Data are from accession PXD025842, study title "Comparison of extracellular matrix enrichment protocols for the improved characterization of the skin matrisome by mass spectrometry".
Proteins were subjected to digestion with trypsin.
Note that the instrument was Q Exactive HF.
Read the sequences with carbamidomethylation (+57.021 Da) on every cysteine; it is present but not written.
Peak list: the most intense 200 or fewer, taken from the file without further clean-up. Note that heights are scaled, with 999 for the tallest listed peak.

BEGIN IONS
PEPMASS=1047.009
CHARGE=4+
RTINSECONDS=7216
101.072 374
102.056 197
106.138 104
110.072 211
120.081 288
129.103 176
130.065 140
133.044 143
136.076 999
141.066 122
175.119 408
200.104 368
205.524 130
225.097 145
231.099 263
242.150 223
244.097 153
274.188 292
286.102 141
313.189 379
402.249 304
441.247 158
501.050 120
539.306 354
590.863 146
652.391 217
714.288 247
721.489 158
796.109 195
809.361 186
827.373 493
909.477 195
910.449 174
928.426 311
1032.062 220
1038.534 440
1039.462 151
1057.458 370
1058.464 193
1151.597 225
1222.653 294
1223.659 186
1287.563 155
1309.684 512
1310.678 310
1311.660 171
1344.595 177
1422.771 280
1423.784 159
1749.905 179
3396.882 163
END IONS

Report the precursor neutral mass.
Multiplying (m/z − 1.00728) by 4 gives a neutral mass of 4184.007 Da.

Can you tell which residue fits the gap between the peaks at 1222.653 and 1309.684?
Gap: 87.031 | Match: serine (S) | Residue mass: 87.032

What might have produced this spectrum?
HSLECSLTETEGNYCTQLAQIQAQISALEEQLHQVR
Certainty: 0.99

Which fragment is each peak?
175.119 y1 +R
274.188 y2 +V
402.249 y3 +Q
539.306 y4 +H
652.391 y5 +L
909.477 y7 +EQ
1038.534 y8 +E
1222.653 y10 +AL
1309.684 y11 +S
1422.771 y12 +I
1749.905 y15 +QAQ
225.097 b2 +HS
714.288 b6
827.373 b7 +L
928.426 b8 +T
1057.458 b9 +E
1287.563 b11 +TE
1344.595 b12 +G
809.361 b7-H2O
1039.462 b9-H2O
200.104 internal AQ
231.099 internal TE
242.150 internal QL
313.189 internal QLA
441.247 internal QLAQ
101.072 Q immonium
102.056 E immonium
110.072 H immonium
133.044 C(cam) immonium
136.076 Y immonium
1058.464 b9 isotope
1223.659 y10 isotope
1310.678 y11 isotope
1423.784 y12 isotope

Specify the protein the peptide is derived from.
Keratin, type I cytoskeletal 25 (Krt25, Q8VCW2), residues 317 to 352; it is shared, with other genes numbering 1.